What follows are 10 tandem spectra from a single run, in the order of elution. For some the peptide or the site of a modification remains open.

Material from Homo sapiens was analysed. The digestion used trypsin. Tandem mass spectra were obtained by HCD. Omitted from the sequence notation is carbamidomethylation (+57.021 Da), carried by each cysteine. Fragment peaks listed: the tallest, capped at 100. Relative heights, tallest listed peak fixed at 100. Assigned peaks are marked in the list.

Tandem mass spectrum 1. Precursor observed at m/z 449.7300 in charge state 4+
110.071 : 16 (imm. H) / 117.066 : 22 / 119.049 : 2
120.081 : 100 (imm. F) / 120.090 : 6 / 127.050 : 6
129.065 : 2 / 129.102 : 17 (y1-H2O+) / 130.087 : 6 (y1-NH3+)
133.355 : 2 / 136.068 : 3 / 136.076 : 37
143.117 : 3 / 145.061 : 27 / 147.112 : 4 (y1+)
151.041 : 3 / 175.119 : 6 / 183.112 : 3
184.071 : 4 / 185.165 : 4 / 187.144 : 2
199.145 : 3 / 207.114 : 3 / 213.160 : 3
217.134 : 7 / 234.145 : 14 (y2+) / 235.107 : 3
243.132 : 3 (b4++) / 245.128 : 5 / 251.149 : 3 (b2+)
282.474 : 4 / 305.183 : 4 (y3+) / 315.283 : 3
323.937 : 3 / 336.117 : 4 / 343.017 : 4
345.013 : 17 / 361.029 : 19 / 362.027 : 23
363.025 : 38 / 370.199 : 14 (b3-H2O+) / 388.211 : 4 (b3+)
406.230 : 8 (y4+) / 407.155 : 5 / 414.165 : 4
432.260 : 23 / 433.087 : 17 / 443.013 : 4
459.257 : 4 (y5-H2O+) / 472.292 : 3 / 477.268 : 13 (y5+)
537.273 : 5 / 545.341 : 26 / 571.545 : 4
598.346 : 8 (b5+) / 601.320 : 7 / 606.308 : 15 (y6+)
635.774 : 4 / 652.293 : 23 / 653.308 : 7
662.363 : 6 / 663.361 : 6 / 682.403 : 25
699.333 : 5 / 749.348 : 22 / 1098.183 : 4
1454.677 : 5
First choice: HLHPIQTSFQ[Deamidated]EATASK, 50%; or HLHPIQ[Deamidated]TSFQEATASK, 45%
Protein: Nuclear pore membrane glycoprotein 210 (NUP210, Q8TEM1) | Precursor neutral mass: 1794.891 Da

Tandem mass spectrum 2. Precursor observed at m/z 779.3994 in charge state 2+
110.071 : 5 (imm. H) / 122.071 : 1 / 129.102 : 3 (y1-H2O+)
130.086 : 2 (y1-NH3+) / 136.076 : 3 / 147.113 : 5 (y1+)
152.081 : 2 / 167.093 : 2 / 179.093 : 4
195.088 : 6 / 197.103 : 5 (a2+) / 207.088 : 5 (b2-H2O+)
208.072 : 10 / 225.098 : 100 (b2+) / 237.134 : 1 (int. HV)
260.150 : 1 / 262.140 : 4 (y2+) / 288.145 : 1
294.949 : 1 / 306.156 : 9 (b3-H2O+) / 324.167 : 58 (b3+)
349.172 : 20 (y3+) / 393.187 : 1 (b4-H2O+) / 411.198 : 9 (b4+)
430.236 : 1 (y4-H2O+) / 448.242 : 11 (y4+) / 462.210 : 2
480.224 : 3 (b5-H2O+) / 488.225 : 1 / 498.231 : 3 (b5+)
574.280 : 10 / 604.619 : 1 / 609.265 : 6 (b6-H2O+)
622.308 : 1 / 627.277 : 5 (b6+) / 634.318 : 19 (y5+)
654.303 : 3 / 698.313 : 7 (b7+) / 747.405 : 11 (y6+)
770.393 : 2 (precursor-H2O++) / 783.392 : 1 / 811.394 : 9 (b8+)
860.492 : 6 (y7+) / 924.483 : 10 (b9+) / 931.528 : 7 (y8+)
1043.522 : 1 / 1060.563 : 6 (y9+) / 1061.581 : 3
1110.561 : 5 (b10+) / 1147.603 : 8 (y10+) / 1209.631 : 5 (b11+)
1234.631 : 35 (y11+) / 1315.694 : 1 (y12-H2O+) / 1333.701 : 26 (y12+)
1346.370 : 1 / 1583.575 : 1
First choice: SHVSSEAIIWVSN[Deamidated]K, 99%
Chemical formula: C69H108N18O23 | Monoisotopic mass: 1556.7835 Da | Protein: Thyrotropin-releasing hormone-degrading ectoenzyme (TRHDE, Q9UKU6) | Precursor neutral mass: 1556.784 Da

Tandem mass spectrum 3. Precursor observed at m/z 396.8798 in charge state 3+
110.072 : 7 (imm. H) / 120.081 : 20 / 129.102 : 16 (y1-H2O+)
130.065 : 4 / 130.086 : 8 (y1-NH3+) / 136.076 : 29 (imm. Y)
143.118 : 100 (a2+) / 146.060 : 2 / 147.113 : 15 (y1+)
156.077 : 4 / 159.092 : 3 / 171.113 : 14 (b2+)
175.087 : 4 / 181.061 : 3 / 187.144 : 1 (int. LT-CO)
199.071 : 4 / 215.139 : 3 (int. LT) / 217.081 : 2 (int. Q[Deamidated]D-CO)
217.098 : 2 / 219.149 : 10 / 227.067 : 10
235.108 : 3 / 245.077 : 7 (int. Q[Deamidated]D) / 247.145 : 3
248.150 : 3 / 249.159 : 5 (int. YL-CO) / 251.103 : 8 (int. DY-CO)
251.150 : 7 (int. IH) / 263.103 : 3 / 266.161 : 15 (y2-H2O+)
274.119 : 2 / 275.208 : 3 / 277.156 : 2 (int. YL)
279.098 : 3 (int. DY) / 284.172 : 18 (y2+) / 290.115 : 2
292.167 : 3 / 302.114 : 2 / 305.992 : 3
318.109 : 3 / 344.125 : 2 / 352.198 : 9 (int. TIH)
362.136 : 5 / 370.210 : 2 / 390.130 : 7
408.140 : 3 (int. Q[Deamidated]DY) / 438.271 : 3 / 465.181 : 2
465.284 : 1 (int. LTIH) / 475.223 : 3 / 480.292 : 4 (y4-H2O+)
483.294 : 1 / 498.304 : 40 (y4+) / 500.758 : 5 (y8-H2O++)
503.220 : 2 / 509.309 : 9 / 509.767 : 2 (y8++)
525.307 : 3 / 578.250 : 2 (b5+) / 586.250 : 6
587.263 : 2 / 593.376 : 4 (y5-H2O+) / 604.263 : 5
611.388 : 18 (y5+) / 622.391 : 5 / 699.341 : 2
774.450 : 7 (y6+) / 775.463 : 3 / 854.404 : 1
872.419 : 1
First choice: GLQ[Deamidated]DYLTIHK, 99%
Chemical formula: C54H85N13O17 | Monoisotopic mass: 1187.6186 Da | Protein: Thyrotropin-releasing hormone-degrading ectoenzyme (TRHDE, Q9UKU6) | Precursor neutral mass: 1187.618 Da

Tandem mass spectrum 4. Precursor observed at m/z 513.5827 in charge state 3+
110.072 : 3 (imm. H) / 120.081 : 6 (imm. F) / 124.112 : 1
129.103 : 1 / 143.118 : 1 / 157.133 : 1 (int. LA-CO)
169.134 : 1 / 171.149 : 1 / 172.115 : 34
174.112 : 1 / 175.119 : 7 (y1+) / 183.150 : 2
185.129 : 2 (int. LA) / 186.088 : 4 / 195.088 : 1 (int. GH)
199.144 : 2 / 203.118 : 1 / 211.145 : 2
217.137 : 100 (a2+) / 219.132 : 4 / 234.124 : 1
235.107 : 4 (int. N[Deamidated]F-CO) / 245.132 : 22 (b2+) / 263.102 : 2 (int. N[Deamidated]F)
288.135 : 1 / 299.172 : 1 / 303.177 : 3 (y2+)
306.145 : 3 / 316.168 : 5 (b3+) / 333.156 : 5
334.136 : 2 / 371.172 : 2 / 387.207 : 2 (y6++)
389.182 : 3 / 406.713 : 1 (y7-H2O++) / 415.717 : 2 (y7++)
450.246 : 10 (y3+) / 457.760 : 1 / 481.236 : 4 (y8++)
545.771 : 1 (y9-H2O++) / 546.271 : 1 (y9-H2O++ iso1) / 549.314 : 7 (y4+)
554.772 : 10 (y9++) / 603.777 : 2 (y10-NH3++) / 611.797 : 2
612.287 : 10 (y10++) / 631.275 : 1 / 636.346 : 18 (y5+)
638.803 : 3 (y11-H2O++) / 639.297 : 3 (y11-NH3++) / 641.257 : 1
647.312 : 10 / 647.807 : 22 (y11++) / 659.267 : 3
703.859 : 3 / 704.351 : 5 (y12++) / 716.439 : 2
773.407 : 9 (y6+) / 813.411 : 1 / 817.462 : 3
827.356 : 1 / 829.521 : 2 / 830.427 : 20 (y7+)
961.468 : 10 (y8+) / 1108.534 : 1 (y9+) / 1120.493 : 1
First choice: MLAN[Deamidated]FMGHSVFQR, 55%; or MLANFMGHSVFQR at M+1, 35%
Protein: Thyrotropin-releasing hormone-degrading ectoenzyme (TRHDE, Q9UKU6) | Precursor neutral mass: 1537.726 Da

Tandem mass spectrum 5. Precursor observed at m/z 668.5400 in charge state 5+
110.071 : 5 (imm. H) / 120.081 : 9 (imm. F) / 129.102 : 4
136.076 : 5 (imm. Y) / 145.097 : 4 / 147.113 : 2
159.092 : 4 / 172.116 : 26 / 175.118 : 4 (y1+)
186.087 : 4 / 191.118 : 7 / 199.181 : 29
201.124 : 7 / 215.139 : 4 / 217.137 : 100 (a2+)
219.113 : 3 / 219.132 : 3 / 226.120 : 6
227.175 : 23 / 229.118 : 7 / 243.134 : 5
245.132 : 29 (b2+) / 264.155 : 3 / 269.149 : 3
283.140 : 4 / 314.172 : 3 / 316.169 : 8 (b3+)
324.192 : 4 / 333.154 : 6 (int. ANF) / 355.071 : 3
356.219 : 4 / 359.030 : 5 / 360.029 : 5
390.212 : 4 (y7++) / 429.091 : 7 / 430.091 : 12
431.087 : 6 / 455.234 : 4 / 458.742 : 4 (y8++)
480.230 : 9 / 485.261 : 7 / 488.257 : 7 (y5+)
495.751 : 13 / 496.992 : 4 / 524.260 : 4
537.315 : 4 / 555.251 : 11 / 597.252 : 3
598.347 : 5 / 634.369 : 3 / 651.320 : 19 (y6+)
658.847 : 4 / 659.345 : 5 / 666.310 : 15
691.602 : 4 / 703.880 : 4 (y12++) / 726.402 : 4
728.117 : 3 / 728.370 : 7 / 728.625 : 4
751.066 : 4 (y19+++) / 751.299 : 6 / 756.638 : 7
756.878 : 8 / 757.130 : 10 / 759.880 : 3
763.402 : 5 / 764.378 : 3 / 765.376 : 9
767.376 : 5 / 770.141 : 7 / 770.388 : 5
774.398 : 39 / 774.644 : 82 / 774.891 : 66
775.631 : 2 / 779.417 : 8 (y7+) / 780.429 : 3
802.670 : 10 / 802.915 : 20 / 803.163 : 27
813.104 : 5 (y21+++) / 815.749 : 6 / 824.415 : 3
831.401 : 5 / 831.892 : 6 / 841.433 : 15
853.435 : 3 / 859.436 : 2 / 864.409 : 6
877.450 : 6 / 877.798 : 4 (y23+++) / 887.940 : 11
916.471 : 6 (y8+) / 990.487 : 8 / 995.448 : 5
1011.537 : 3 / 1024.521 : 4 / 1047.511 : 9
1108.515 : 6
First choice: MLANFMGHSVFQRGLQDYLTIHKYGNAAR, 90%
Chemical formula: C149H228N44O40S2 | Monoisotopic mass: 3337.6601 Da | Protein: Thyrotropin-releasing hormone-degrading ectoenzyme (TRHDE, Q9UKU6) | Precursor neutral mass: 3337.664 Da

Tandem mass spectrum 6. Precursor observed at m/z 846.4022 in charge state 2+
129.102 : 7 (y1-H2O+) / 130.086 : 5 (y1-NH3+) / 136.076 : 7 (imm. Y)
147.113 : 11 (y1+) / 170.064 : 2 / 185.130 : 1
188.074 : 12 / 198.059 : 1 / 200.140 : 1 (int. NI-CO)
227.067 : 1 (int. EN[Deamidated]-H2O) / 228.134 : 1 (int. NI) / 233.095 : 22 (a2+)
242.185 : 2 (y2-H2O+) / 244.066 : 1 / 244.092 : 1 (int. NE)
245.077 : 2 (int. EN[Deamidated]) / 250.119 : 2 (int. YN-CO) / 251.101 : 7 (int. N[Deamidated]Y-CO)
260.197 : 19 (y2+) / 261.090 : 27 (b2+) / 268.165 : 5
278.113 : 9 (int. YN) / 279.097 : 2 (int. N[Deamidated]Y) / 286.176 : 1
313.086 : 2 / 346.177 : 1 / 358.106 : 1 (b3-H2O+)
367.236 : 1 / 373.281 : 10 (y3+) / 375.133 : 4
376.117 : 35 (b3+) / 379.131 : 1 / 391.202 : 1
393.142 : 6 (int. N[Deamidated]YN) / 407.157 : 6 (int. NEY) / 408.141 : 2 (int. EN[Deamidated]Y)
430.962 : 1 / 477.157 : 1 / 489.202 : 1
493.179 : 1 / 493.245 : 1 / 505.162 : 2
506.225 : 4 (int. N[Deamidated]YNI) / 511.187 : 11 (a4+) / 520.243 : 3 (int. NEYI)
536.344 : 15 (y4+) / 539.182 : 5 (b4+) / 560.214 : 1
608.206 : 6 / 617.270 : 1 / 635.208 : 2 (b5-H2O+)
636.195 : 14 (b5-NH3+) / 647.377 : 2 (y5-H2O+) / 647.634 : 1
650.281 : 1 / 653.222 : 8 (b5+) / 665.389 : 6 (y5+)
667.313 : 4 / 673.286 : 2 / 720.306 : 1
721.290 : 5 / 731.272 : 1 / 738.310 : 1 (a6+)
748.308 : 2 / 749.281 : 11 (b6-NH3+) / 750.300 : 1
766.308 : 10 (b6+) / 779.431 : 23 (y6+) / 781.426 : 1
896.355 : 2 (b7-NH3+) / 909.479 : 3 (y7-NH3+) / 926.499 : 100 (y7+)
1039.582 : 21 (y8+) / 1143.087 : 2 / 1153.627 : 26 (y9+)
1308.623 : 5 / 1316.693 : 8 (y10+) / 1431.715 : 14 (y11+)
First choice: MEN[Deamidated]YNIFNEYILK, 99%
Chemical formula: C78H114N16O24S | Monoisotopic mass: 1690.7913 Da | Protein: Thyrotropin-releasing hormone-degrading ectoenzyme (TRHDE, Q9UKU6) | Precursor neutral mass: 1690.790 Da

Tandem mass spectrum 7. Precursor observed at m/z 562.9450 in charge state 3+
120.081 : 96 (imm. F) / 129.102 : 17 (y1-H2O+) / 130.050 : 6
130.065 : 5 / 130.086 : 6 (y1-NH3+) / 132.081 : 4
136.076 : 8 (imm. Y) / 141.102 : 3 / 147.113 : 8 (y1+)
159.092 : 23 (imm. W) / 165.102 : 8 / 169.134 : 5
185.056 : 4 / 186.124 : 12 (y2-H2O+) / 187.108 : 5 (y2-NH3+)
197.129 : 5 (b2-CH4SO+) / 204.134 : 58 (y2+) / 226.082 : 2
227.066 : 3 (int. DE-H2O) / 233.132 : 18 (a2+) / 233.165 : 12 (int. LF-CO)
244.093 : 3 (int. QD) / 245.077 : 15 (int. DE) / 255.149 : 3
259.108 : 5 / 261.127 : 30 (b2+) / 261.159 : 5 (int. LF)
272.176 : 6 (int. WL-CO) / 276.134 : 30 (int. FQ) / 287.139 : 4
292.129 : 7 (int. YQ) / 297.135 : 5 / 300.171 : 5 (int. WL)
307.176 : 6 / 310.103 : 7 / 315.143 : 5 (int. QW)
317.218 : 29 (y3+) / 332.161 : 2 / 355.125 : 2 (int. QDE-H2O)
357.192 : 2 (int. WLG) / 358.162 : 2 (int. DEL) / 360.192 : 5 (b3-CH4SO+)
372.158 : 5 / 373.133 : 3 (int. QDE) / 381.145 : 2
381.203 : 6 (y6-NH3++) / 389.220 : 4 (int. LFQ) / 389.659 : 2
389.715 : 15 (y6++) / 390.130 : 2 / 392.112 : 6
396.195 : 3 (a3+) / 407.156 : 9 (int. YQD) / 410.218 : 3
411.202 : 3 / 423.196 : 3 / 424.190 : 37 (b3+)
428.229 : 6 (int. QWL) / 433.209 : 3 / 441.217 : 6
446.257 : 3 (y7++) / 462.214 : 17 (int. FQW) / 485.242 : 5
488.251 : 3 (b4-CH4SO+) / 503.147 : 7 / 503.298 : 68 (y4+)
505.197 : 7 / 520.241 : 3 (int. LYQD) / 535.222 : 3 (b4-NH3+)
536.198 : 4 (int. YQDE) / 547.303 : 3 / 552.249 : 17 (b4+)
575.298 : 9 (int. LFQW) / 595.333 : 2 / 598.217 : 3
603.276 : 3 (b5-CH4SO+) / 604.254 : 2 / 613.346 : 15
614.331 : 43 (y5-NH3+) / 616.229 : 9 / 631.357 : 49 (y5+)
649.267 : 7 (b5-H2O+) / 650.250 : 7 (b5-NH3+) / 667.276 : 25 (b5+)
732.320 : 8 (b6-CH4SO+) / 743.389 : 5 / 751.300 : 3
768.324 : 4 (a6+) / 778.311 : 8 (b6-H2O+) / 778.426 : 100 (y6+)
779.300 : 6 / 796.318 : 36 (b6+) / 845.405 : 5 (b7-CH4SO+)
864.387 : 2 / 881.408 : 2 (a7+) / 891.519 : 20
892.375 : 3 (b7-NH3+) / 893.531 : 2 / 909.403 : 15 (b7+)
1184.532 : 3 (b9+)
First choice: M[Oxidation]LYQDELFQWLGK, 99%
Chemical formula: C79H115N17O22S | Monoisotopic mass: 1685.8123 Da | Protein: Thyrotropin-releasing hormone-degrading ectoenzyme (TRHDE, Q9UKU6) | Precursor neutral mass: 1685.813 Da

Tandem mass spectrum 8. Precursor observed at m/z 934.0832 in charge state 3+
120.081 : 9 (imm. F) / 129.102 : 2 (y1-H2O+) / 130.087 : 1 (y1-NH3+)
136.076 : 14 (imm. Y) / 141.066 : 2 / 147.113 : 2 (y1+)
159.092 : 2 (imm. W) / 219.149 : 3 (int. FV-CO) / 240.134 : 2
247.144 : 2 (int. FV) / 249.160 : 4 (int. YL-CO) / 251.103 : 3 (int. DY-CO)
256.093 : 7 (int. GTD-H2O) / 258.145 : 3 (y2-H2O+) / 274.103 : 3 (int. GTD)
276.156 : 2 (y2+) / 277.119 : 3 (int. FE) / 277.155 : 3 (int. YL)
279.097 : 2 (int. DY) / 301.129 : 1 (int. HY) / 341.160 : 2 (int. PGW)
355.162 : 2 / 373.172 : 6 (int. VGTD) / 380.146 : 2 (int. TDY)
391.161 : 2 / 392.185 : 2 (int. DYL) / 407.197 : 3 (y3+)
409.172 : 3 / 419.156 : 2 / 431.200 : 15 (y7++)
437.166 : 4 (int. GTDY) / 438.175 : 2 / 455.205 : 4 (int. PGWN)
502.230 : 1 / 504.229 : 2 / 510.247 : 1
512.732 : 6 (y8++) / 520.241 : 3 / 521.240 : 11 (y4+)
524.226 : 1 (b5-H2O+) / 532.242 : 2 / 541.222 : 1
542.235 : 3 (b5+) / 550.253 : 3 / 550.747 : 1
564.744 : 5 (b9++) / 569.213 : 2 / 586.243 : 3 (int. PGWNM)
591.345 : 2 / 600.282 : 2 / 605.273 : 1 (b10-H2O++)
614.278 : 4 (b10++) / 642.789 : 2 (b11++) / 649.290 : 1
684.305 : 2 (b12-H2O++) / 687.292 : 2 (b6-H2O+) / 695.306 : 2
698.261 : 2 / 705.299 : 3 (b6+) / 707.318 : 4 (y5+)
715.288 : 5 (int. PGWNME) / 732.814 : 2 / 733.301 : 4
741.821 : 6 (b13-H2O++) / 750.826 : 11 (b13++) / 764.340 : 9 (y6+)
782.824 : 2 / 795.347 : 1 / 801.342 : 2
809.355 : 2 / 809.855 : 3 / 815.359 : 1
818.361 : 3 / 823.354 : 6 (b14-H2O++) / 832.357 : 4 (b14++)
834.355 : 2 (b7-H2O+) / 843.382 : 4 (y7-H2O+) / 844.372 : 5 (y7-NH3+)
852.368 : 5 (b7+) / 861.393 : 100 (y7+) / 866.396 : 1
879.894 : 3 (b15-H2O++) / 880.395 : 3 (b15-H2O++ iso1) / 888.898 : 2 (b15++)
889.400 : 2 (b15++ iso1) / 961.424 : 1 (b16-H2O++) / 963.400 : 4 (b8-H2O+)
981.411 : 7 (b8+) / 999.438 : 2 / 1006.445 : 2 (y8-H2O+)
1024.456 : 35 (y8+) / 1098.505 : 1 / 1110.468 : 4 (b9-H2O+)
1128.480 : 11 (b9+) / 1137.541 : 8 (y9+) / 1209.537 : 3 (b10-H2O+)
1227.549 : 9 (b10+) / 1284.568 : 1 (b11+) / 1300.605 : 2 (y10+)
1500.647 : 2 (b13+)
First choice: EGFAHYFEFVGTDYLYPGWNMEK, 99%
Chemical formula: C134H174N28O37S | Monoisotopic mass: 2799.2315 Da | Protein: Thyrotropin-releasing hormone-degrading ectoenzyme (TRHDE, Q9UKU6) | Precursor neutral mass: 2799.228 Da

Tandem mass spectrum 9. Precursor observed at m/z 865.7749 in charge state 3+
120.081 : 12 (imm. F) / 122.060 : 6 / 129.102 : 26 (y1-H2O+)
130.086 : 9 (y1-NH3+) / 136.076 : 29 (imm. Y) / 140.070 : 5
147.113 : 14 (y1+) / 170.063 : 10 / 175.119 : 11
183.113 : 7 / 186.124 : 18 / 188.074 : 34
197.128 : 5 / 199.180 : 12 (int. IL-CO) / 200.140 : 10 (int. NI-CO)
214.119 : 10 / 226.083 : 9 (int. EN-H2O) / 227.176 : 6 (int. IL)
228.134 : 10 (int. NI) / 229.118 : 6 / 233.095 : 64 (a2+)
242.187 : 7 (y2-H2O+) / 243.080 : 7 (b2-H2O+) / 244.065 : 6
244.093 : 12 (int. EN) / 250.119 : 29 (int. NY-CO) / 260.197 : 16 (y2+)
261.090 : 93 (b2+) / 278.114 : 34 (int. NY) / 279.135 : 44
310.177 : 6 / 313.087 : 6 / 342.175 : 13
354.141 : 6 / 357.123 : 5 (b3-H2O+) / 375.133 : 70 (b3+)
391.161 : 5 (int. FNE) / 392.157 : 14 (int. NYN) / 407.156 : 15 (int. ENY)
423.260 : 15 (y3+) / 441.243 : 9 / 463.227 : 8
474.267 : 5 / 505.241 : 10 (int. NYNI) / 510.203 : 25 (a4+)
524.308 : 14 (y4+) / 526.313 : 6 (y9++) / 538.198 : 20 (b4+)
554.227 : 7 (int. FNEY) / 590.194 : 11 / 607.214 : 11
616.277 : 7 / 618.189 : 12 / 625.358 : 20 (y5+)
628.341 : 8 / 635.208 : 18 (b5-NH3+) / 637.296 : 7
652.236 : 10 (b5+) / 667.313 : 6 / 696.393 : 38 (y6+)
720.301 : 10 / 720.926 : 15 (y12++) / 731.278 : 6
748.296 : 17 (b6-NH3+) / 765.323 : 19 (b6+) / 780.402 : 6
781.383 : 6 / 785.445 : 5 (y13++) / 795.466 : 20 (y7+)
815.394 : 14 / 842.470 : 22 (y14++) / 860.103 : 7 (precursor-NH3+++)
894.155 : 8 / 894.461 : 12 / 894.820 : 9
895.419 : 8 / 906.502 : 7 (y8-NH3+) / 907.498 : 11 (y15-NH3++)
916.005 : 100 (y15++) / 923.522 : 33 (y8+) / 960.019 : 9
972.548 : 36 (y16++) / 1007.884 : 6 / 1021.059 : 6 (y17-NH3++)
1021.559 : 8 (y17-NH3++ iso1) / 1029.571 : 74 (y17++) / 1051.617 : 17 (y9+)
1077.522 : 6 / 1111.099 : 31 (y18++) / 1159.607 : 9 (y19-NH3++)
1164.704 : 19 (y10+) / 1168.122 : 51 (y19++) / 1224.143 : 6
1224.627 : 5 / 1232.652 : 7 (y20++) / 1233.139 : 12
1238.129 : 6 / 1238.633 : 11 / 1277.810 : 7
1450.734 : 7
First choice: MENYNIFNEYILKQVATTYIK, 99%
Chemical formula: C120H183N27O35S | Monoisotopic mass: 2594.3091 Da | Protein: Thyrotropin-releasing hormone-degrading ectoenzyme (TRHDE, Q9UKU6) | Precursor neutral mass: 2594.303 Da

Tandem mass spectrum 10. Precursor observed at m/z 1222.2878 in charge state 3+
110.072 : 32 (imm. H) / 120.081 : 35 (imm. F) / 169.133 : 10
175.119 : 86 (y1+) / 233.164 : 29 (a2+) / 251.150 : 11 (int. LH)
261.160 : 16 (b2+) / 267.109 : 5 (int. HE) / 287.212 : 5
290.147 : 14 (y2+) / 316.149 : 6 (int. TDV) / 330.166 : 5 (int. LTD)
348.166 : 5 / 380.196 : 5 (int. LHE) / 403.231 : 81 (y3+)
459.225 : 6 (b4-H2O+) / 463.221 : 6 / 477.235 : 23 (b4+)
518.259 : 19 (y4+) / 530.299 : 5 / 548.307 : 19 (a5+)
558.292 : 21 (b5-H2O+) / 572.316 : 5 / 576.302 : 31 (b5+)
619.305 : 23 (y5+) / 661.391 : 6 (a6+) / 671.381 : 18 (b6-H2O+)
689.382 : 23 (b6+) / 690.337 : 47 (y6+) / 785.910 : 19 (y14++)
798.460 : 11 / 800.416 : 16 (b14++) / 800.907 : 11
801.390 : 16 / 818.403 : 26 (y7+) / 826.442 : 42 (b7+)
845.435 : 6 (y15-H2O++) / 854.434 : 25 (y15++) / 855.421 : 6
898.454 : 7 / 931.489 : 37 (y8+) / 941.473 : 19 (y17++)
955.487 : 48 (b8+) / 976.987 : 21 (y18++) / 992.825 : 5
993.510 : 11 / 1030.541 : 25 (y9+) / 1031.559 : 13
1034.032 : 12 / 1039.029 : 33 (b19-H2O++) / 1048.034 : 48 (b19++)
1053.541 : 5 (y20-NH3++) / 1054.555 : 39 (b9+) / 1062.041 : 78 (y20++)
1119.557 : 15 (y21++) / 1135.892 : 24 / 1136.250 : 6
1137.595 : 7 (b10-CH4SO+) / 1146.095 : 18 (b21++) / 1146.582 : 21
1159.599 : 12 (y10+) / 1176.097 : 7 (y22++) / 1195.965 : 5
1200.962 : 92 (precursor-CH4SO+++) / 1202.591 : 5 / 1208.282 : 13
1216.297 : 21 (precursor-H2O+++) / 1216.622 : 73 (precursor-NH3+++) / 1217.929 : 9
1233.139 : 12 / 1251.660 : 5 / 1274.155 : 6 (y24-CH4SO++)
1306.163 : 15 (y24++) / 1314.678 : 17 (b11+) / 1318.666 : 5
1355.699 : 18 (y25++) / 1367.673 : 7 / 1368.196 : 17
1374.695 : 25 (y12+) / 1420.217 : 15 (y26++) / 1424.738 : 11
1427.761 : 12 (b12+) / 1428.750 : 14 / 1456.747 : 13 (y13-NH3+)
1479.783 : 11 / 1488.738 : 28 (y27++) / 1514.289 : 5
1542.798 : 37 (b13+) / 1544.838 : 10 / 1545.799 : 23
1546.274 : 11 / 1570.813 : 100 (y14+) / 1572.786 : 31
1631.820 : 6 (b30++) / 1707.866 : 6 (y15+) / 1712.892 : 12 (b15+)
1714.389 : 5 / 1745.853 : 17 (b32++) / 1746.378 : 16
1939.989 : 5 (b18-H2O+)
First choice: FLTDVLHEVM[Oxidation]LLDGLASSHPVSQEVLQATDIDR, 99%
Chemical formula: C160H258N42O54S | Monoisotopic mass: 3663.8454 Da | Protein: Thyrotropin-releasing hormone-degrading ectoenzyme (TRHDE, Q9UKU6) | Precursor neutral mass: 3663.842 Da